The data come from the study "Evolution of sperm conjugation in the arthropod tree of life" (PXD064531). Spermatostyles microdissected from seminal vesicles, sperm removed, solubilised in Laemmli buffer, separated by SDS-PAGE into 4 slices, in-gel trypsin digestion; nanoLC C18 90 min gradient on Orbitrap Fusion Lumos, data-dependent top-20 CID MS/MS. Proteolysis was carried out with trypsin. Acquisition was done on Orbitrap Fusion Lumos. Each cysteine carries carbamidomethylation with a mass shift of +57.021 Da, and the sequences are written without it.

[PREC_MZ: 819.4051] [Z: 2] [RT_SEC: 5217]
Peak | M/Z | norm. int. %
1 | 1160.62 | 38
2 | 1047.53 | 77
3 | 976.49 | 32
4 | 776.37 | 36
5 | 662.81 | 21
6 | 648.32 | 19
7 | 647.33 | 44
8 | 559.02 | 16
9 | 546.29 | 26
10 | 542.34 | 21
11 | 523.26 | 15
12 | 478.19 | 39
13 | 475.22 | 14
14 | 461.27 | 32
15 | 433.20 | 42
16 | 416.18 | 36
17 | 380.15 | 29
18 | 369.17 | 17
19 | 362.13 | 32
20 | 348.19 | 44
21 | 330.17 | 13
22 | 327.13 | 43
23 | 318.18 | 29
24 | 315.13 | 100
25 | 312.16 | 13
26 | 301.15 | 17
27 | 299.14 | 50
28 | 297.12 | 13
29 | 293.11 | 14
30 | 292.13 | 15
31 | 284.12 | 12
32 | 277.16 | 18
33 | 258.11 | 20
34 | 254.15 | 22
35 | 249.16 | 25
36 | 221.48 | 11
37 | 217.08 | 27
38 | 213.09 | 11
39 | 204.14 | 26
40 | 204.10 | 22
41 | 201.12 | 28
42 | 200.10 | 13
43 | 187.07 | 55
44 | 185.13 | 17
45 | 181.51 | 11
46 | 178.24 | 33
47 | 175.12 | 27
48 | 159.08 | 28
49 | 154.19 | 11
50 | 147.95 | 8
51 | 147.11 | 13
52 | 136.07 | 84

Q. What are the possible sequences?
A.
1. DAQYLASLETLDNGK (prob. 99%)

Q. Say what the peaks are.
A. {"315.13": "b3", "136.07": "imm. Y", "1047.53": "y10", "187.07": "b2", "348.19": "YLA internal", "647.33": "y6", "433.20": "y4", "478.19": "b4", "1160.62": "y11", "776.37": "y7", "416.18": "y4-17", "976.49": "y9", "318.18": "y3", "201.12": "SL internal", "159.08": "a2", "204.14": "y2", "546.29": "y5", "249.16": "YL-28 internal", "277.16": "YL internal", "185.13": "LA internal", "301.15": "y3-17", "292.13": "QY internal", "147.11": "y1", "200.10": "AQ internal", "297.12": "b3-18", "330.17": "SLE internal", "312.16": "SLE-18 internal"}

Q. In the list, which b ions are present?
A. b2, b3 and b4.

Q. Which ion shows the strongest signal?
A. At m/z 315.13: b3, corresponding to the first 3 residues (DAQ), charge 1+.

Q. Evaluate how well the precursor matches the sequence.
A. Calculated m/z: 819.4045; error: +0.7 ppm.